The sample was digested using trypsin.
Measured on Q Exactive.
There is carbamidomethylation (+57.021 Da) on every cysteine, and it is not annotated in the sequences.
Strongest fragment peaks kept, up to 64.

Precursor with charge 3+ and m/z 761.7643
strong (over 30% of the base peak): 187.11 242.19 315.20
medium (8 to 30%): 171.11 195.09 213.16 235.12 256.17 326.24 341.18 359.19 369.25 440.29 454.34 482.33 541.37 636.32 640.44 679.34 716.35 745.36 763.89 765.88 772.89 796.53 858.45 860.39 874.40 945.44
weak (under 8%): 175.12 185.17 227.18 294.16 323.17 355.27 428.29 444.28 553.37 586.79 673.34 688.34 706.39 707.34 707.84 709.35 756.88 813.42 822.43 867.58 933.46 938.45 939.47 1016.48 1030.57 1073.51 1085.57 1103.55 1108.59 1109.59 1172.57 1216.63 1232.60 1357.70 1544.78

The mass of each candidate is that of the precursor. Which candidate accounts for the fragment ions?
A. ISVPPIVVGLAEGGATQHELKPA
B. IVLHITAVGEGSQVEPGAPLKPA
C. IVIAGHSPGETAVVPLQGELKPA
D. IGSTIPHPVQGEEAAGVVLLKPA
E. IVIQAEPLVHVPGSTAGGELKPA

The answer is IGSTIPHPVQGEEAAGVVLLKPA, option D.

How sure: near certain, 99%
Fragment ions:
m/z 171.11: b2
m/z 185.17: internal-VL-CO
m/z 187.11: y2
m/z 213.16: internal-VL
m/z 227.18: internal-LL
m/z 235.12: internal-PH
m/z 242.19: internal-LK
m/z 256.17: internal-GVV
m/z 315.20: y3
m/z 326.24: internal-VLL
m/z 341.18: b4-H2O
m/z 355.27: internal-LLK
m/z 359.19: b4
m/z 369.25: internal-GVVL
m/z 428.29: y4
m/z 454.34: internal-VLLK
m/z 541.37: y5
m/z 640.44: y6
m/z 673.34: b13(2+)
m/z 706.39: b7
m/z 763.89: b16-H2O(2+)
m/z 772.89: b16(2+)
m/z 796.53: y8
m/z 813.42: b17-H2O(2+)
m/z 822.43: b17(2+)
m/z 867.58: y9
m/z 1030.57: b10
m/z 1216.63: b12
m/z 1544.78: b16